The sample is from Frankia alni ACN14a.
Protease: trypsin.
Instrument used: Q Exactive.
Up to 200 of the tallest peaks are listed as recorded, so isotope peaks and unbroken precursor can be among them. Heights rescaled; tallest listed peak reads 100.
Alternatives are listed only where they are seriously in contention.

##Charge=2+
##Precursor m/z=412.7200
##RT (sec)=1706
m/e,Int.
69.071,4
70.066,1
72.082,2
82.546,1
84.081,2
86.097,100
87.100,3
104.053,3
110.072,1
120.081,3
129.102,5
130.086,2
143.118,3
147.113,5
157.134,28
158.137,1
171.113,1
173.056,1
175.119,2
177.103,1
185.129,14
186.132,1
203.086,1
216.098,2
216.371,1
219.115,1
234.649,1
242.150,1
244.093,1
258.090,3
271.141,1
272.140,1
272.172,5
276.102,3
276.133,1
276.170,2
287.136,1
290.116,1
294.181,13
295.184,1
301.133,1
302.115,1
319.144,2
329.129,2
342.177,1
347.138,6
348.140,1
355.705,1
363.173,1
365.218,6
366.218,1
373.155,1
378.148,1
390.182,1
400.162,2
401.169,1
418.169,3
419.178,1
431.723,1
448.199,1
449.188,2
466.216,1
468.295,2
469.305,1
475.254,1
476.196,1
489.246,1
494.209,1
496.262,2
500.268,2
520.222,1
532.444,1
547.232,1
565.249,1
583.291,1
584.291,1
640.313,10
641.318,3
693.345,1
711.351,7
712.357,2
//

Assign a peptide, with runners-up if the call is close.
IAGSMAFK (secure)

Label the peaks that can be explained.
Imm-L/I: 86.097
a2: 157.134
b2: 185.129
y2: 294.181
y6: 640.313
y7: 711.351
y3: 365.218
int. AGSM: 347.138
y1: 147.113
y1-H2O: 129.102
Imm-M: 104.053
int. GSM-H2O: 258.090
Imm-L/I iso1: 87.100
int. GSM: 276.102
y6 iso1: 641.318
Imm-F: 120.081
y7 iso1: 712.357
y2-H2O: 276.170
int. AGS: 216.098
y4: 496.262
y1-NH3: 130.086
Imm-K-NH3: 84.081
y2 iso1: 295.184
a2 iso1: 158.137
y5: 583.291
y3 iso1: 366.218
b2 iso1: 186.132
b3: 242.150
int. AGSM iso1: 348.140
int. SMA: 290.116
int. MA: 203.086
y5 iso1: 584.291
y7-H2O: 693.345
int. AF: 219.115